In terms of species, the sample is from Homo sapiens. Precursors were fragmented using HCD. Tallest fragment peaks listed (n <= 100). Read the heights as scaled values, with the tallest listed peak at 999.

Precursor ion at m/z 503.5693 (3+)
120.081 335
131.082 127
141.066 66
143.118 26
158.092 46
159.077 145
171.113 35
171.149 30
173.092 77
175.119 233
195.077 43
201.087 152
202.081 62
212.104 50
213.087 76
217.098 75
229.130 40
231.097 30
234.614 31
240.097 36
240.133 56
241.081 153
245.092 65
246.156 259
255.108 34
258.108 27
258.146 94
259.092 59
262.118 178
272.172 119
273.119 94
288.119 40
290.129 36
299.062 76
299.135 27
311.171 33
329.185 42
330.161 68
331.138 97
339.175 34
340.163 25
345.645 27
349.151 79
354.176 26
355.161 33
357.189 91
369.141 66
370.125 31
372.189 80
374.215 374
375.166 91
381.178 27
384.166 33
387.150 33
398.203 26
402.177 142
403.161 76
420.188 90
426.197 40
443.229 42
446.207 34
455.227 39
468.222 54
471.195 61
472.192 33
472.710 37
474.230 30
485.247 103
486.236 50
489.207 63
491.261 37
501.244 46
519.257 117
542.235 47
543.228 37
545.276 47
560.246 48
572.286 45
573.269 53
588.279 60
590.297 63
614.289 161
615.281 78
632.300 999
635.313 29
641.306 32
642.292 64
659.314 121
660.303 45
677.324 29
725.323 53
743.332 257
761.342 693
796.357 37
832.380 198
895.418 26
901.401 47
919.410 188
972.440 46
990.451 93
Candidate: FNSAVASAEEEQAR (confidence 0.99)
Modified residues: none | Elemental formula: C62H97N19O25 | Calculated monoisotopic mass: 1507.6903 Da | Mass error: -2.8 ppm | Cleavages seen: 11 of 13
Peak labels: 175.119 = y1 | 246.156 = y2 | 374.215 = y3 | 632.300 = y5 | 761.342 = y6 | 381.178 = y6^2 | 832.380 = y7 | 919.410 = y8 | 990.451 = y9 | 262.118 = b2 | 349.151 = b3 | 420.188 = b4 | 519.257 = b5 | 590.297 = b6 | 677.324 = b7 | 158.092 = y1-NH3 | 229.130 = y2-NH3 | 357.189 = y3-NH3 | 485.247 = y4-H2O | 486.236 = y4-NH3 | 614.289 = y5-H2O | 743.332 = y6-H2O | 901.401 = y8-H2O | 972.440 = y9-H2O | 245.092 = b2-NH3 | 331.138 = b3-H2O | 402.177 = b4-H2O | 403.161 = b4-NH3 | 501.244 = b5-H2O | 572.286 = b6-H2O | 573.269 = b6-NH3 | 659.314 = b7-H2O | 660.303 = b7-NH3 | 491.261 = a5 | 131.082 = internal SA-CO | 141.066 = internal SA-H2O | 143.118 = internal AV-CO | 159.077 = internal SA | 171.113 = internal AV | 173.092 = internal AE-CO | 201.087 = internal AE | 202.081 = internal NS | 231.097 = internal EE-CO | 240.097 = internal EQ-H2O | 240.133 = internal SAV-H2O | 241.081 = internal EE-H2O | 255.108 = internal NSA-H2O | 258.108 = internal EQ | 258.146 = internal SAV | 259.092 = internal EE | 273.119 = internal NSA | 288.119 = internal SAE | 369.141 = internal EEQ-H2O | 372.189 = internal NSAV | 387.150 = internal EEQ | 120.081 = imm F